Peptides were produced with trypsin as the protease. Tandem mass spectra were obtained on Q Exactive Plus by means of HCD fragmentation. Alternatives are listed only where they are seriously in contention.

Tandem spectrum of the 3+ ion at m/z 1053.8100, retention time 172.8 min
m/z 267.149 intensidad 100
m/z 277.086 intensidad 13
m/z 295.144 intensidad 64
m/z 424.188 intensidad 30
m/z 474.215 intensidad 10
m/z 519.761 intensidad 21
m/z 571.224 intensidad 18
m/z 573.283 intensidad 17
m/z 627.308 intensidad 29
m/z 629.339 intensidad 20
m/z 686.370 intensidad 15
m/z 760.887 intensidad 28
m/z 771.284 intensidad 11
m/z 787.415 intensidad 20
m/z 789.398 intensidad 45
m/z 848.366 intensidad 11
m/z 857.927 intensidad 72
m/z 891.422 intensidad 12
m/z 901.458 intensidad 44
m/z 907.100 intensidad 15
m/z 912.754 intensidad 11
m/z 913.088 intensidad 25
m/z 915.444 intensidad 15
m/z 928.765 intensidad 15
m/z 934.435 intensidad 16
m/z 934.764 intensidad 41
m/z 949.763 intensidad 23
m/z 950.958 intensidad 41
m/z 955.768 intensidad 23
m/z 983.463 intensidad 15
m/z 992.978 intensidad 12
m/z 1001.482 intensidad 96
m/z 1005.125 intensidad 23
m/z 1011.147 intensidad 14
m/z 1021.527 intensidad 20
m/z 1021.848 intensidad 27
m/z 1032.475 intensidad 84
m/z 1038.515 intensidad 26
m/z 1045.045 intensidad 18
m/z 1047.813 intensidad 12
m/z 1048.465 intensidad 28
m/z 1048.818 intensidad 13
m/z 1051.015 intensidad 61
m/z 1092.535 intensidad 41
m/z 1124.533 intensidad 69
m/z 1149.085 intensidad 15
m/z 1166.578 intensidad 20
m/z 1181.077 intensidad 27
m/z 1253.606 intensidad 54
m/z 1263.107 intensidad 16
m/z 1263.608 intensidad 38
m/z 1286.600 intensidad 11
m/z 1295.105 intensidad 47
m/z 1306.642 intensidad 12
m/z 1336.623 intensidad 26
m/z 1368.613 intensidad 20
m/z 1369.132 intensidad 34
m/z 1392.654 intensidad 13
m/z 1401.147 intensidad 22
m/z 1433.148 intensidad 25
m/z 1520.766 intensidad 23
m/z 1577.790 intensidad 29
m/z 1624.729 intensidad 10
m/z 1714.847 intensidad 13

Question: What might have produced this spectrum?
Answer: FFEM[Oxidation]C[Nethylmaleimide]LM[Oxidation]VTADHGPAVSGAHNTIVC[Nethylmaleimide]AR, confident, 99%

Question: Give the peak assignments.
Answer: 267.149 (a(2)), 277.086 (int(EM[Oxidation])), 295.144 (b(2)), 424.188 (b(3)), 474.215 (y(3)), 519.761 (y(8)^2), 571.224 (b(4)), 573.283 (y(4)), 627.308 (y(11)^2), 686.370 (y(5)), 760.887 (y(14)^2), 787.415 (y(6)), 789.398 (y(15)^2), 848.366 (b(6)-CH4SO), 857.927 (y(16)^2), 901.458 (y(7)), 912.754 (y(24)^3), 913.088 (y(24)^3+i), 915.444 (y(17)^2), 950.958 (y(18)^2), 955.768 (y(25)^3), 992.978 (y(19)-NH3^2), 1001.482 (y(19)^2), 1032.475 (precursor-CH4SO^3), 1038.515 (y(8)), 1047.813 (precursor-H2O^3), 1051.015 (y(20)^2), 1092.535 (y(9)-NH3), 1124.533 (y(21)^2), 1149.085 (y(22)-CH4SO^2), 1166.578 (y(10)), 1181.077 (y(22)^2), 1253.606 (y(11)), 1263.107 (y(23)-CH4SO^2), 1263.608 (y(23)-CH4SO^2+i), 1286.600 (y(23)-NH3^2), 1295.105 (y(23)^2), 1336.623 (y(24)-CH4SO^2), 1368.613 (y(24)^2), 1401.147 (y(25)-CH4SO^2), 1433.148 (y(25)^2), 1520.766 (y(14)), 1577.790 (y(15)), 1714.847 (y(16))